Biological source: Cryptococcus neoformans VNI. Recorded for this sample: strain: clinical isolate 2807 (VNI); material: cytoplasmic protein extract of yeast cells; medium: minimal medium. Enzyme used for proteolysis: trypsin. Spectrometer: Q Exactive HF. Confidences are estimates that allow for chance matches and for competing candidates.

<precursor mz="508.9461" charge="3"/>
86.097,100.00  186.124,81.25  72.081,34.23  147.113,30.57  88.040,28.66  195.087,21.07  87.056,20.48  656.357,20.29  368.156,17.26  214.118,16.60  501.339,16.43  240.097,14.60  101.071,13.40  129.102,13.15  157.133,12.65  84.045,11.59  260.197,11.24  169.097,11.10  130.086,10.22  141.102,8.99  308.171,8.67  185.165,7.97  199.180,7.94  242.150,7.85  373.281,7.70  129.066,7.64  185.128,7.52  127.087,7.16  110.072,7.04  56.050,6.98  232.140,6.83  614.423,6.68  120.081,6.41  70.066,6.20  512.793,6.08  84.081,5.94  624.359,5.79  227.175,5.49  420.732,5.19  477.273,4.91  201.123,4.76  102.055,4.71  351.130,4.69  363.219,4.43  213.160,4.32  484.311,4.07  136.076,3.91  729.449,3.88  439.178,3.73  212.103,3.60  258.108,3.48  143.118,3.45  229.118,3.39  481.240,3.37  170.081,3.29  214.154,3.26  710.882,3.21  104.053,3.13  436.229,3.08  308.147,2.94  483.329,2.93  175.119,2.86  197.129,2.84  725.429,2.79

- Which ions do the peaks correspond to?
  y1 +K	147.113
y2 +I	260.197
y3 +L	373.281
y4 +Q	501.339
y5 +I	614.423
y6 +D	729.449
y11²⁺	656.357
b2 +NV	214.118
y1-H2O	129.102
y1-NH3	130.086
y4-H2O	483.329
y4-NH3	484.311
y11-CH4SO²⁺	624.359
a1	87.056
a2	186.124
int GH	195.087
int LI-CO	199.180
int DI-CO	201.123
int IQ-CO	214.154
int LI	227.175
int DI	229.118
int IQ	242.150
int GHI	308.171
int GHIQ	436.229
V immonium	72.081
Q-NH3 immonium	84.045
K-NH3 immonium	84.081
L/I immonium	86.097
D immonium	88.040
Q immonium	101.071
M immonium	104.053
H immonium	110.072

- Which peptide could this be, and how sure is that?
  NVGHIQM[+15.9949]DIQLIK - 99%

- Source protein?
  Large subunit ribosomal protein L9e (CNAG_00034, J9VDR3), residues 37 to 49.

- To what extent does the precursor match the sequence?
  +2.3 ppm, based on a calculated m/z of 508.9449.

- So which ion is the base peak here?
  The ion at m/z 86.097 is L/I immonium, corresponding to the immonium ion of leucine or isoleucine.

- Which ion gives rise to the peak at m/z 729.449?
  Ion y6 is the peak at m/z 729.449: the last 6 residues (DIQLIK), charge 1+.